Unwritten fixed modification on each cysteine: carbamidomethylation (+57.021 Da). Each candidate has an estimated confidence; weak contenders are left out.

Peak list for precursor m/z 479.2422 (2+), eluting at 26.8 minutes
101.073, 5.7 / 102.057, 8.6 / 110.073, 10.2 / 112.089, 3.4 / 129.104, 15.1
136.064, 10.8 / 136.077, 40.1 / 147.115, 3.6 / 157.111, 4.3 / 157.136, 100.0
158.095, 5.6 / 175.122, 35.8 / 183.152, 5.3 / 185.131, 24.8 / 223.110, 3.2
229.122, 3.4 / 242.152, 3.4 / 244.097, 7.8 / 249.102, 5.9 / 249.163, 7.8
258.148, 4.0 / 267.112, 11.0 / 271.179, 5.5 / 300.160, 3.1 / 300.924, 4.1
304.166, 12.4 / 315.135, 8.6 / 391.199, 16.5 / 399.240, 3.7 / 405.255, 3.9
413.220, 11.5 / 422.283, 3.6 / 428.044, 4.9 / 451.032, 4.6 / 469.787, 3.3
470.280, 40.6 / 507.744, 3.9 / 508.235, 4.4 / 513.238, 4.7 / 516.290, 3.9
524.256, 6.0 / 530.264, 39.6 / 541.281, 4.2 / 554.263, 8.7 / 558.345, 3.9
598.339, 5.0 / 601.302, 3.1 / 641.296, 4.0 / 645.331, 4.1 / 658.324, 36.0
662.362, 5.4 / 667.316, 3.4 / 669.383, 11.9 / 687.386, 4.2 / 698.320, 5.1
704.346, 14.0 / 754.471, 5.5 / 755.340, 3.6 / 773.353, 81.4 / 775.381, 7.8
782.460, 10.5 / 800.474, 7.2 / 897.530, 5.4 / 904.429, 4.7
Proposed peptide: AIDGAPEER 0.99
PTMs: none
Monoisotopic mass: 956.4563 Da
Explained intensity: 51%
Bonds covered: 6 of 8
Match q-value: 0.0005
Protein's organism: Brochothrix thermosphacta
Specificity: one end was not made by the enzyme
Order not fixed by the main ion series: A1-I2, P6-E7
Peak identities: imm. E = 102.06; imm. R-NH3 = 112.09; y1-H2O+ = 157.11; a2+ = 157.14; y1-NH3+ = 158.10; y1+ = 175.12; b2+ = 185.13; int. ID = 229.12; int. DGA = 244.10; b3+ = 300.16; y2+ = 304.17; y4-NH3+ = 513.24; y4+ = 530.26; y5+ = 601.30; y6-NH3+ = 641.30; y6+ = 658.32; y7-H2O+ = 755.34; y7+ = 773.35

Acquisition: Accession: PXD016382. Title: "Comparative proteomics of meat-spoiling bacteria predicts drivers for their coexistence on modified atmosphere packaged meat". The sample: material: bacterial cells; medium: meat simulation medium; time: exponential growth phase. Peptides were produced with trypsin as the protease. Peptides were fragmented with HCD and the spectra were recorded on Q Exactive HF-X.